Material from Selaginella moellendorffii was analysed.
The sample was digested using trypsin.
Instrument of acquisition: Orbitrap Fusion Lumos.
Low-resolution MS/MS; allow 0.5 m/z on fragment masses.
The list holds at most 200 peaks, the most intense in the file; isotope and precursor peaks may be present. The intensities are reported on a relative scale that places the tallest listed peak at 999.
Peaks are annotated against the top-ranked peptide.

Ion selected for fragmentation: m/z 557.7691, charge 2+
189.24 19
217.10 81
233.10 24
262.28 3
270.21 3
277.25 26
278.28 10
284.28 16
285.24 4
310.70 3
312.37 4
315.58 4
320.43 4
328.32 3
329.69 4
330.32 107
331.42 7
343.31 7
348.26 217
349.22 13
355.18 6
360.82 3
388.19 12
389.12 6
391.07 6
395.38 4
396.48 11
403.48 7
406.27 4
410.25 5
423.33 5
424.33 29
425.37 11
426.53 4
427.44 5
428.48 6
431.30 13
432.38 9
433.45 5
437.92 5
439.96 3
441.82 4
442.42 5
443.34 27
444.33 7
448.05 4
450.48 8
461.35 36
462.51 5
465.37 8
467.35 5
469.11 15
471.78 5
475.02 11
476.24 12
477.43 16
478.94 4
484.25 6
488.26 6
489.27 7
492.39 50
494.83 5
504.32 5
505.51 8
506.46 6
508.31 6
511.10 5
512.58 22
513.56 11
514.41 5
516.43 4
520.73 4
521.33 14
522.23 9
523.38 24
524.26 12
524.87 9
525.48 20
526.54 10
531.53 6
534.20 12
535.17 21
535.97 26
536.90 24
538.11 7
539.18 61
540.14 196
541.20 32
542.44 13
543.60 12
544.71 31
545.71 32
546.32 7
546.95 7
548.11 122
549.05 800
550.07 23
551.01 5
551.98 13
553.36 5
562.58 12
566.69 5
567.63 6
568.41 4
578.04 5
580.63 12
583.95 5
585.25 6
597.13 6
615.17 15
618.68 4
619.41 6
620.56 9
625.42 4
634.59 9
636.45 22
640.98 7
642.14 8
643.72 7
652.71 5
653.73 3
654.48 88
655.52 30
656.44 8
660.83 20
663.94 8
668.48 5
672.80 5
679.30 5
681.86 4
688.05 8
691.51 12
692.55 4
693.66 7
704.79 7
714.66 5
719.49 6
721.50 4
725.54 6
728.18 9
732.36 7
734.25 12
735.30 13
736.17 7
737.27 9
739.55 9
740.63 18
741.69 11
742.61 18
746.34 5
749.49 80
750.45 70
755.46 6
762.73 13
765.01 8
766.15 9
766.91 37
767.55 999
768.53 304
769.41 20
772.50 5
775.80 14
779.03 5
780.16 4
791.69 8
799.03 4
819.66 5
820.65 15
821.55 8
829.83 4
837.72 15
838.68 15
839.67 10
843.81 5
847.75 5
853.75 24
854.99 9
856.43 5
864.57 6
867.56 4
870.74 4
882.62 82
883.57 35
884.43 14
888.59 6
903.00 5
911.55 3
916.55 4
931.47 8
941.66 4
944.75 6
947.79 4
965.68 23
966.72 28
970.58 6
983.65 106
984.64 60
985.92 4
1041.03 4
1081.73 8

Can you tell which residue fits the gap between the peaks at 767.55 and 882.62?
Subtraction gives 115.07, which matches the residue mass of aspartate (D) (115.03).

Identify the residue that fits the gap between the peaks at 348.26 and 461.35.
It works out to 113.09, which fits leucine or isoleucine (L/I) (residue mass 113.08).

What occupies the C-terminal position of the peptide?
Leucine or isoleucine (L/I)

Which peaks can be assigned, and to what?
y2: 233.10
y3: 348.26
y4: 461.35
b2: 277.25
b3: 424.33
b5: 654.48
b6: 767.55
b7: 882.62
b8: 983.65
y3-H2O: 330.32
y4-H2O: 443.34
b5-H2O: 636.45
b6-H2O: 749.49
b8-H2O: 965.68
prec-H2O++: 549.05
b3 isotope: 425.37
y4-H2O isotope: 444.33
y4 isotope: 462.51
b5 isotope: 655.52
b6 isotope: 768.53
b7 isotope: 883.57
b8 isotope: 984.64

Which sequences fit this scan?
FEFETIDTI, secure

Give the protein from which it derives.
Ribulose bisphosphate carboxylase large chain (rbcL, F4YZH5), residues 467 to 475; it is shared, with other genes numbering 1.

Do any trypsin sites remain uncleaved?
Zero missed sites.